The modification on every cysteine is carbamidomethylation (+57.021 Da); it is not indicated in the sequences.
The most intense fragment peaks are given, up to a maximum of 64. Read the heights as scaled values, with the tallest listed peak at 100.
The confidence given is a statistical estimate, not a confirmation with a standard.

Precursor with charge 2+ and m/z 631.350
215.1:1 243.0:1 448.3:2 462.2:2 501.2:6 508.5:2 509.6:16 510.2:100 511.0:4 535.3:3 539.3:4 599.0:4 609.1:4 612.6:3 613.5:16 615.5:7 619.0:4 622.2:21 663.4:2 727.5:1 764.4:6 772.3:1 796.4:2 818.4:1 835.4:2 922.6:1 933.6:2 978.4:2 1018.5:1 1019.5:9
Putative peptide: EIPSATQSPISK[+4.0251] (99%)
Chemical formula: C54H88[2H]4N14O20
Theoretical neutral mass: 1260.6863 Da
Share of listed intensity explained: 66%
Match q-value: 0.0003
Protein: Myb-binding protein 1A (MYBBP1A, Q9BQG0)
Organism: Homo sapiens
Order not shown by the fragments: E1-I2, S4-A5, P9-K12
What each peak is:
- 215.1: a2
- 448.3: y4
- 462.2: y9^2
- 501.2: y10-H2O^2
- 510.2: y10^2
- 535.3: y5
- 622.2: precursor-H2O^2
- 663.4: y6
- 764.4: y7
- 1019.5: y10

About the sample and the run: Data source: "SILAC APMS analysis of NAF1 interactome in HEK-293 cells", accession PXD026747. Sample species: Homo sapiens. SILAC (light/medium/heavy) GFP-Trap IP, SDS-PAGE, ten gel slices, in-gel trypsin digestion, nanoLC on LTQ Orbitrap Elite, CID in ion trap. The digesting enzyme was trypsin. Acquisition was done on LTQ Orbitrap Elite. The fragment scans are low resolution (about ±0.5 m/z).